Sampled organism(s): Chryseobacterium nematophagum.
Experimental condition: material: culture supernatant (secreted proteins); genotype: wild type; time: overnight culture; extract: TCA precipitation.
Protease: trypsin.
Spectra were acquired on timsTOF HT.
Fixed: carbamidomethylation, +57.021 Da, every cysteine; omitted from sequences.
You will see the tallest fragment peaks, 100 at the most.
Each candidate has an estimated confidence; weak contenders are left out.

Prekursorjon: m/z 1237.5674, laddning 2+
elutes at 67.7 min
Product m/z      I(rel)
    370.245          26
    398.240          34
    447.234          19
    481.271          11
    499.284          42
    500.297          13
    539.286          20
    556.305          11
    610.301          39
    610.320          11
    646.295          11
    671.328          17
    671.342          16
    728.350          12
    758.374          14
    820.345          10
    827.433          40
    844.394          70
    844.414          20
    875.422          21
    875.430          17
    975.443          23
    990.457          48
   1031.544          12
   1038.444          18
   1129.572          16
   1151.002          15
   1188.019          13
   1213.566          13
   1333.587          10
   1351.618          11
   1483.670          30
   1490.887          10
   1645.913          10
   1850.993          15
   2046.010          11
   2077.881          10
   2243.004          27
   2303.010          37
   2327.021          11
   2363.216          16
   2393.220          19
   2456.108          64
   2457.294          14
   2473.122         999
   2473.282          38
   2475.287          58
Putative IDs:
  VANITGN[Deamidated]GFDPTYFMSFYNWK picked at isotope +1, 0.90
Mods: deamidation on N7
Formula: C117H157N25O33S
Explained intensity: 74%
Backbone bonds with an ion: 14 of 20
Ion assignments: 370.245 a4; 398.240 b4; 447.234 y3; 481.271 b5-18; 499.284 b5; 539.286 b6-17; 556.305 b6; 610.301 y4; 671.342 b7; 728.350 b8; 844.394 y6; 875.422 b9; 975.443 y7; 990.457 b10; 1038.444 y17^2+; 1333.587 b13-18; 1351.618 b13; 1483.670 y11; 2303.010 y19; 2327.021 b20; 2473.122 prec